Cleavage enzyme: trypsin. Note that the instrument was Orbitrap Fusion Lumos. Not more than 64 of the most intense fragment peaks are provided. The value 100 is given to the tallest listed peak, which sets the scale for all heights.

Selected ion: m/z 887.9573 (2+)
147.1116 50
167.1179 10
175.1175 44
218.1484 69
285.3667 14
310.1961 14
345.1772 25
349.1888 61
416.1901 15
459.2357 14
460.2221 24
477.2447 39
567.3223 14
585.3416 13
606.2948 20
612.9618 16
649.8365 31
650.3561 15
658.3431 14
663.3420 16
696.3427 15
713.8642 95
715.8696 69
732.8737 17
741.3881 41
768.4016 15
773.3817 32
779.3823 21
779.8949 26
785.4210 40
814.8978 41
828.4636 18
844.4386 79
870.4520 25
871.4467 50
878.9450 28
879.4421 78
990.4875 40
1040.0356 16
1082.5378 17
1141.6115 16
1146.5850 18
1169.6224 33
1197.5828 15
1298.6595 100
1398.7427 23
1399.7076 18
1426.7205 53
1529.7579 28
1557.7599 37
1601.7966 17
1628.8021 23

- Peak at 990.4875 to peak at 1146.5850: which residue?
  The spacing of 156.0975 matches arginine (R), whose residue mass is 156.1011.

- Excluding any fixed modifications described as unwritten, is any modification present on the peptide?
  No, none to report.

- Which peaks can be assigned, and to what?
  147.1116 (y1), 218.1484 (y2), 345.1772 (b3), 349.1888 (y3), 459.2357 (y4-18), 460.2221 (y4-17), 477.2447 (y4), 606.2948 (y5), 649.8365 (b12^2+), 713.8642 (b13^2+), 715.8696 (y13^2+), 768.4016 (b7-17), 773.3817 (y14^2+), 779.3823 (b14^2+), 785.4210 (b7), 814.8978 (b15^2+), 878.9450 (parent-18^2+), 879.4421 (parent-17^2+), 990.4875 (y9), 1146.5850 (y10), 1169.6224 (b11), 1298.6595 (b12), 1426.7205 (b13), 1529.7579 (a14), 1557.7599 (b14), 1628.8021 (b15)

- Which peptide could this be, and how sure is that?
  TKDNGIRPSSLEQMAK [very high]

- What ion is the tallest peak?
  Assignment for m/z 1298.6595: b12, i.e. the first 12 residues (TKDNGIRPSSLE), charge 1+.

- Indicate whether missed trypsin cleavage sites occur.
  1 found, after K2.

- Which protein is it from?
  Trifunctional enzyme subunit beta, mitochondrial (HADHB, P55084), residues 276 to 291.